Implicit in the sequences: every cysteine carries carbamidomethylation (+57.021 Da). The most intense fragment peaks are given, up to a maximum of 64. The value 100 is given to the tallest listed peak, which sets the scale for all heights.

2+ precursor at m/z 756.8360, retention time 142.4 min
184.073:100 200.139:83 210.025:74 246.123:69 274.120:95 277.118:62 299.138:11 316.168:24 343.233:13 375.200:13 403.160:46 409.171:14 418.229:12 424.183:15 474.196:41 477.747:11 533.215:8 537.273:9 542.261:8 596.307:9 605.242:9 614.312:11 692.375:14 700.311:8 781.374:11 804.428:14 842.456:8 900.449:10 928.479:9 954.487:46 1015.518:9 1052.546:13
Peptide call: SWEAMLGESLNEF [0.85]
Molecular formula: C67H97N15O23S
Bonds covered: 5 of 12
Source protein: Plasma protease C1 inhibitor isoform X1 (LOC106609962, A0ABM3F5N5)
Protein positions: 248-260
Organism: Salmo salar
Measured neutral mass: 1511.657 Da
Residues the ladder does not order: S1-W2, L6-L10, N11-F13
Peak identities:
246.123 a2+
274.120 b2+
277.118 y2-H2O+
316.168 int AML
403.160 b3+
409.171 y3+
474.196 b4+
605.242 b5+
700.311 b6-H2O+

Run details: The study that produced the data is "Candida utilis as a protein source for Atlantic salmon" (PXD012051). The sample was obtained from Salmo salar. Sample details: material: blood plasma. Proteolysis: trypsin. The instrument used was Q Exactive.